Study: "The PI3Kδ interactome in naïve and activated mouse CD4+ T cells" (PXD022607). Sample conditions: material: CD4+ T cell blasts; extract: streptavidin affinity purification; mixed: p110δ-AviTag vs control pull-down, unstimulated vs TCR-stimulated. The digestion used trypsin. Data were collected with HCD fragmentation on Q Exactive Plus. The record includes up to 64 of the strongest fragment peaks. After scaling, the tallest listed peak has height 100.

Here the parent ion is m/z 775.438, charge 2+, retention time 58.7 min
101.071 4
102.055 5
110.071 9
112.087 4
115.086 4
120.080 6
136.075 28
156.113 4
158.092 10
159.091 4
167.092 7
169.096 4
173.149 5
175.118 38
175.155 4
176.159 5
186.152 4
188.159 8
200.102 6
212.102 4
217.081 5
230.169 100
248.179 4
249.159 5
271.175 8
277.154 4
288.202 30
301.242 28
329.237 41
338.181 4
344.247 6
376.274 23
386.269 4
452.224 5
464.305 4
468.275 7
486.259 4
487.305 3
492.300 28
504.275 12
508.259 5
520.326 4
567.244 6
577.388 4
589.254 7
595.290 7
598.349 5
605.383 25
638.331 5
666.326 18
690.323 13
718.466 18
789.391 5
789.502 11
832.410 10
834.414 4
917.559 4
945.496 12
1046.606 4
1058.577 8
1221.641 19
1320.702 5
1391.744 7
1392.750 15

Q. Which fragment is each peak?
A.
| m/z | ion |
|---|---|
| 175.118 | y1 +R |
| 288.202 | y2 +L |
| 504.275 | y4 +SE |
| 832.410 | y7 +AQE |
| 945.496 | y8 +I |
| 1058.577 | y9 +I |
| 1221.641 | y10 +Y |
| 329.237 | b1 +(tmt)-V |
| 492.300 | b2 +Y |
| 605.383 | b3 +I |
| 718.466 | b4 +I |
| 789.502 | b5 +A |
| 917.559 | b6 +Q |
| 1046.606 | b7 +E |
| 158.092 | y1-NH3 |
| 271.175 | y2-NH3 |
| 301.242 | a1 |
| 464.305 | a2 |
| 577.388 | a3 |
| 200.102 | internal AQ |
| 217.081 | internal ES |
| 249.159 | internal YI-CO |
| 277.154 | internal YI |
| 101.071 | immonium Q |
| 102.055 | immonium E |
| 112.087 | immonium R-NH3 |
| 136.075 | immonium Y |
| 230.169 | whole tag |

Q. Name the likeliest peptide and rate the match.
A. (tmt)-VYIIAQESELR
Match confidence: high, 99%
Also possible: none close

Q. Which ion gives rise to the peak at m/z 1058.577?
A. Peak m/z 1058.577 -> y9: the last 9 residues (IIAQESELR), charge 1+.